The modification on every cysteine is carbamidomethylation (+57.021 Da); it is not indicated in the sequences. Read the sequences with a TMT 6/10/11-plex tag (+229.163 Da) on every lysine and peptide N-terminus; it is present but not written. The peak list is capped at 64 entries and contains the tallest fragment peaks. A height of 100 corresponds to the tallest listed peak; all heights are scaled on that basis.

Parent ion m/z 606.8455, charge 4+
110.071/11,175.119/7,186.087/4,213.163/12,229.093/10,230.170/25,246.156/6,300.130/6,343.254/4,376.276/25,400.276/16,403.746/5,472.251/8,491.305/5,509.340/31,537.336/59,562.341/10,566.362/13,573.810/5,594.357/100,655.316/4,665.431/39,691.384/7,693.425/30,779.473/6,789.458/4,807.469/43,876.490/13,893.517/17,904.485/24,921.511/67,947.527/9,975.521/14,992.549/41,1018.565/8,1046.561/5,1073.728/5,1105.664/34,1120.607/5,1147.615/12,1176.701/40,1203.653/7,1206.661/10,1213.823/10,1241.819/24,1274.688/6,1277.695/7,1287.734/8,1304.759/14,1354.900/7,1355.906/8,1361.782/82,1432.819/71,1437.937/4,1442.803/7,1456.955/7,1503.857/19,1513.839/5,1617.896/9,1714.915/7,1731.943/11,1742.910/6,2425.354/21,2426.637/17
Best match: LGHGVNNAAGQAGKEADK [very strong, 99%]
Modified residues: only the fixed ones
Elemental formula: C95[13C]12H177N28[15N]3O32
Theoretical neutral mass: 2423.3490 Da
Precursor error: +1.6 ppm
Share of listed intensity explained: 79%
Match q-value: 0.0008
Protein's organism: Homo sapiens
Order not fixed by the main ion series: G13-K14
Explained peaks:
mz,ion
376.28,y(1)
491.31,y(2)
246.16,y(2)++
562.34,y(3)
691.38,y(4)
1105.66,y(6)
1176.70,y(7)
1304.76,y(8)
1361.78,y(9)
1432.82,y(10)
1503.86,y(11)
1617.90,y(12)
1731.94,y(13)
343.25,b(1)
400.28,b(2)
537.34,b(3)
594.36,b(4)
693.43,b(5)
807.47,b(6)
921.51,b(7)
992.55,b(8)
1120.61,b(10)
1287.73,y(8)-NH3
1714.92,y(13)-NH3
789.46,b(6)-H2O
904.49,b(7)-NH3
975.52,b(8)-NH3
1046.56,b(9)-NH3
509.34,a(3)
566.36,a(4)
665.43,a(5)
779.47,a(6)
893.52,a(7)
186.09,NA internal
229.09,NN internal
300.13,NNA internal
110.07,immonium H
230.17,whole tag

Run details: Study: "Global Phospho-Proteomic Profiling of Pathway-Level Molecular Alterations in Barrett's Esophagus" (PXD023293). Taxonomy: Homo sapiens. Sample conditions: material: esophageal biopsy; multiplexed: Barrett's esophagus, paired adjacent normal and non-Barrett's control biopsies. The protease here was trypsin. The instrument in this experiment was Q Exactive HF-X. Peaks come from MaxQuant's processed lists, in which most multiply charged fragments are given as 1+.